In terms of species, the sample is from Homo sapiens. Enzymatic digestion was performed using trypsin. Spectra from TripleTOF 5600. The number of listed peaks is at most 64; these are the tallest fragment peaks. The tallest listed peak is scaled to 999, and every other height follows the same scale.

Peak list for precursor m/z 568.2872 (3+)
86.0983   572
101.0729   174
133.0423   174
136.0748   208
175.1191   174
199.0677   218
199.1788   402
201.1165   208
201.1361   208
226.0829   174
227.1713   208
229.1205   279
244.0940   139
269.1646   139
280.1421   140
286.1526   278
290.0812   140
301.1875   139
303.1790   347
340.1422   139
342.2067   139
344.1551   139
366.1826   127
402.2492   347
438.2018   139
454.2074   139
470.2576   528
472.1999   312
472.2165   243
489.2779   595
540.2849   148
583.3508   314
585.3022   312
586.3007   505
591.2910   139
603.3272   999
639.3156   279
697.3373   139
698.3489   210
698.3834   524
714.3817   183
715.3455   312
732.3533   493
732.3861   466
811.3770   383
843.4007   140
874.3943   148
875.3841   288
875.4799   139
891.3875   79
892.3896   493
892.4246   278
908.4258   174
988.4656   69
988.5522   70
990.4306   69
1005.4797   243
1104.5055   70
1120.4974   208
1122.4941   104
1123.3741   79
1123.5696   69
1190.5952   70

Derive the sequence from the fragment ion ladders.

The precursor ion at m/z 568.2872 carries charge 3+, so its neutral mass is 1701.840 Da.

y series, reading in from the C-terminus, initial value water plus a proton (19.018):
y1 175.1191: +156.1013 = R
y2 303.1790: +128.0599 = Q
y3 402.2492: +99.0702 = V
y4 489.2779: +87.0287 = S
y5 603.3272: +114.0493 = N
y6 732.3533: +129.0261 = E
y7 892.3896: +160.0363 = C(+57.02)
y8 1005.4797: +113.0901 = L/I
y9 1120.4974: +115.0177 = D
Gap from the last y ion to MH+: 582.35 = a gap, left open

b ladder as read from the N-terminus, with a proton (1.007) as the base:
b2 227.1713: +226.1640 = a mass that would fit L/I + L/I
b4 470.2576: +243.0863 = possibly D + Q, or E + N, or G + W
b5 583.3508: +113.0932 = L/I
b6 698.3834: +115.0326 = D

Putting the steps together: [gap 226.1640][gap 243.0863]LDLC(+57.02)ENSVQR. This is not a full sequence. Each L may be isoleucine.

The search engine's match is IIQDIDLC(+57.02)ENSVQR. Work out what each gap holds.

- II: calculated 226.168, observed 226.1640
- QD: calculated 243.086, observed 243.0863
Calculated mass 1701.836 Da; observed 1701.840 Da.

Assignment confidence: high, 99%
Fragment annotation:
86.0983	Imm-L/I
101.0729	Imm-Q
133.0423	Imm-C(cam)
175.1191	y1
199.1788	a2
227.1713	b2
229.1205	int(DI)
244.0940	int(QD)
286.1526	y2-NH3
290.0812	int(C(+57.02)E)
303.1790	y2
342.2067	int(IDL)
402.2492	y3
438.2018	y7-NH3++
470.2576	b4
472.1999	int(QDID)
489.2779	y4
583.3508	b5
585.3022	y5-H2O
586.3007	y5-NH3
603.3272	y5
698.3834	b6
715.3455	y6-NH3
732.3533	y6
874.3943	y7-H2O
875.3841	y7-NH3
892.3896	y7
988.4656	y8-NH3
1005.4797	y8
1120.4974	y9